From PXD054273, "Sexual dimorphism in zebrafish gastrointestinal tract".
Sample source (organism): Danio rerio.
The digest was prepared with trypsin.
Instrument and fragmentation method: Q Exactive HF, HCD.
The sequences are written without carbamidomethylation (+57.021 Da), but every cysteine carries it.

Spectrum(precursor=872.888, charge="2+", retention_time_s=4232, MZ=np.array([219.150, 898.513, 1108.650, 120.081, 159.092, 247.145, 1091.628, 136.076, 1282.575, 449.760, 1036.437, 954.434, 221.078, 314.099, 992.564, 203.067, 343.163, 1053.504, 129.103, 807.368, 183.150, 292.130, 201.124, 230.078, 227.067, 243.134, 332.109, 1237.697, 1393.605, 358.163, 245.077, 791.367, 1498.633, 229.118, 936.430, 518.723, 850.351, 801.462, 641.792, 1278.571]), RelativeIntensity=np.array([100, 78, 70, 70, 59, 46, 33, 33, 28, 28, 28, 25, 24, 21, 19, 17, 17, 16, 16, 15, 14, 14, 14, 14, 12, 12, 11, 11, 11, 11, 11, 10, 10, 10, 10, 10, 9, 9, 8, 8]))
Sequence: VFWDDKYVNDLEDS 90%
Theoretical neutral mass: 1743.7628 Da | Cleavages seen: 6 of 13 | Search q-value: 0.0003 | Protein match: Sodium/potassium-transporting ATPase subunit alpha (atp1a1a.1, Q9DGL6) | Location: 893-906 | Species: Danio rerio | Peptide ends: one end was not made by the enzyme
Ion assignments: 120.081 = immonium F; 136.076 = immonium Y; 159.092 = immonium W; 201.124 = internal DL-CO; 203.067 = y2-H2O+; 219.150 = a2+; 221.078 = y2+; 227.067 = internal ED-H2O; 229.118 = internal DL; 230.078 = internal ND; 243.134 = internal LE; 245.077 = internal ED; 247.145 = b2+; 332.109 = y3-H2O+; 343.163 = internal NDL; 358.163 = internal DLE; 641.792 = b10++; 791.367 = b6+; 936.430 = b7-H2O+; 954.434 = b7+; 1053.504 = b8+; 1282.575 = b10+; 1498.633 = y12+